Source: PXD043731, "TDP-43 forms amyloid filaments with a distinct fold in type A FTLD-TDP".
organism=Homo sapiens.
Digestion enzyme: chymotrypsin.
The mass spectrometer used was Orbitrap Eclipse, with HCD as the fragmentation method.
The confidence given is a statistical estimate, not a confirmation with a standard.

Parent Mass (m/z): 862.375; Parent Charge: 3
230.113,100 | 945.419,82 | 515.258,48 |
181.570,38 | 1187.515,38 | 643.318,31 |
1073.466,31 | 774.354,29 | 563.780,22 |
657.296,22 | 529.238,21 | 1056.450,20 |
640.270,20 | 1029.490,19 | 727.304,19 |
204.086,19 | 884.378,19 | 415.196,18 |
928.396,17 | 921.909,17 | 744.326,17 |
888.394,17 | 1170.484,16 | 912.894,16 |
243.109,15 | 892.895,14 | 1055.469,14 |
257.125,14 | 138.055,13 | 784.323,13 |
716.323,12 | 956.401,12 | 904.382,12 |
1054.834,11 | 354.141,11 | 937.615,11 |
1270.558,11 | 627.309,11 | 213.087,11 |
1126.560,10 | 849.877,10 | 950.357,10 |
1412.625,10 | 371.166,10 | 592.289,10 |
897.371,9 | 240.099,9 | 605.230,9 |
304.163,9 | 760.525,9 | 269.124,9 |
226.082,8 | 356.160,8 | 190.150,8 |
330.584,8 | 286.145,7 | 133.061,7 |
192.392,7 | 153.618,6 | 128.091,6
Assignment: ASQQNQSGPSGNNQNQGNMQREPN
Match confidence: 99%
PTMs: none
Theoretical neutral mass: 2584.1069 Da
Share of listed intensity explained: 69%
Cleavages seen: 15 of 23
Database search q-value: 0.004
From protein: TAR DNA-binding protein 43 (TARDBP, Q13148)
Protein positions: 341-364
Residues whose order the peaks leave open: A1-Q4, P9-N13, R21-E22
What each peak is: 133.06 (y1) | 230.11 (y2) | 515.26 (y4) | 643.32 (y5) | 774.35 (y6) | 888.39 (y7) | 945.42 (y8) | 1073.47 (y9) | 1187.52 (y10) | 892.90 (y16++) | 415.20 (b4) | 529.24 (b5) | 657.30 (b6) | 744.33 (b7) | 1270.56 (b13) | 213.09 (y2-NH3) | 928.40 (y8-NH3) | 1055.47 (y9-H2O) | 1056.45 (y9-NH3) | 1170.48 (y10-NH3) | 1412.63 (y12-NH3) | 884.38 (y16-NH3++) | 912.89 (y17-NH3++) | 956.40 (y18-NH3++) | 269.12 (b3-H2O) | 640.27 (b6-NH3) | 727.30 (b7-NH3) | 784.32 (b8-NH3) | 243.11 (internal QN) | 257.13 (internal QQ) | 356.16 (internal PSGN) | 371.17 (internal QQN)